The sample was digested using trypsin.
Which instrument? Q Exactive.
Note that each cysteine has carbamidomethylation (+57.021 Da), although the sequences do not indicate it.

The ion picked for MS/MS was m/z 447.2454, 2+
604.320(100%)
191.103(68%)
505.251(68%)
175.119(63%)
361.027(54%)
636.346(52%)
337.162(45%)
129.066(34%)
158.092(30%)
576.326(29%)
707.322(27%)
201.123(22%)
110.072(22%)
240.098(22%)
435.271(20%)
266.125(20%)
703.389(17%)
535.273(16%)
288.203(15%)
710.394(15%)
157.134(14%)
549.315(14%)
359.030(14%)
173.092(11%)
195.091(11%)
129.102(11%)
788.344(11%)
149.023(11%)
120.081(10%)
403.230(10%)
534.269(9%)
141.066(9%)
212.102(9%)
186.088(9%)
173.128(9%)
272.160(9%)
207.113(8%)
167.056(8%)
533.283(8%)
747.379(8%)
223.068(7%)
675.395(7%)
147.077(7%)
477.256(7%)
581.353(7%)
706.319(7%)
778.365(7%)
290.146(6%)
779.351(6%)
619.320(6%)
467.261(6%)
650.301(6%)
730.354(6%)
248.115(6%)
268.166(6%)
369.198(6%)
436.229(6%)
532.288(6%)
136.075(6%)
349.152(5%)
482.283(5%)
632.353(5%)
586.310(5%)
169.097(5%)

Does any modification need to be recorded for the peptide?
None to report.

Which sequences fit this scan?
HGAAPAVVTA (near certain)

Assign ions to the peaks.
110.072 is Imm-H | 173.092 is y2-H2O | 191.103 is y2 | 248.115 is b3-H2O | 266.125 is b3 | 268.166 is int PAV | 272.160 is y3-H2O | 337.162 is b4 | 477.256 is a6 | 505.251 is b6 | 576.326 is a7 | 586.310 is b7-H2O | 604.320 is b7 | 675.395 is a8 | 703.389 is b8
Probably mixed in: ALEVIHGR, 2+, precursor 447.76. Ions: 175.119 is y1 | 369.198 is y3 | 482.283 is y4 | 581.353 is y5 | 710.394 is y6